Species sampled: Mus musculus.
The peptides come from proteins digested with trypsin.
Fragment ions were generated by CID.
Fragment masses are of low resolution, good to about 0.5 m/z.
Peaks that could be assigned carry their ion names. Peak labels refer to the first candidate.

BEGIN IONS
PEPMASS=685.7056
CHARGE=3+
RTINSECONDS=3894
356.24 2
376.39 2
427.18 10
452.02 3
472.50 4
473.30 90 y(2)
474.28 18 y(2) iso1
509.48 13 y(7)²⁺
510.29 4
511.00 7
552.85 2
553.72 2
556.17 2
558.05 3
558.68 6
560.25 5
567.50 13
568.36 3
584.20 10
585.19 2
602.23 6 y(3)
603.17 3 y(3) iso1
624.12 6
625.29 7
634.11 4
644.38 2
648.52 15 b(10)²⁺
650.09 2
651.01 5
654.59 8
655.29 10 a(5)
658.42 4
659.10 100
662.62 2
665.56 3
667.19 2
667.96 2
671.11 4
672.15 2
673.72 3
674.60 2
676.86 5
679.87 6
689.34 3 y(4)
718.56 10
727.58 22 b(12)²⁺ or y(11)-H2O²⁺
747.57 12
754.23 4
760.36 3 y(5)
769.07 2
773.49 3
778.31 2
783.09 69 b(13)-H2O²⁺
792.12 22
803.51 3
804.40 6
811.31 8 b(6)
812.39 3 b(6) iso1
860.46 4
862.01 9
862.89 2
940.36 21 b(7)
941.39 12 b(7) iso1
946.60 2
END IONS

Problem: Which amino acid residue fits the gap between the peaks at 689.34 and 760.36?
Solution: With a residue mass of 71.04, alanine (A) matches the gap of 71.02.

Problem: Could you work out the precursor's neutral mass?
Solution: The m/z less the proton mass (1.00728), all multiplied by 3, is 2054.095 Da.

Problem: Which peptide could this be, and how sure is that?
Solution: [+229.1629]-GSPIVQEPEEASEPK[+229.1629] [0.99]

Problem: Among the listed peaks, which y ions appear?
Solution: y2, y3, y4, y5 and y7.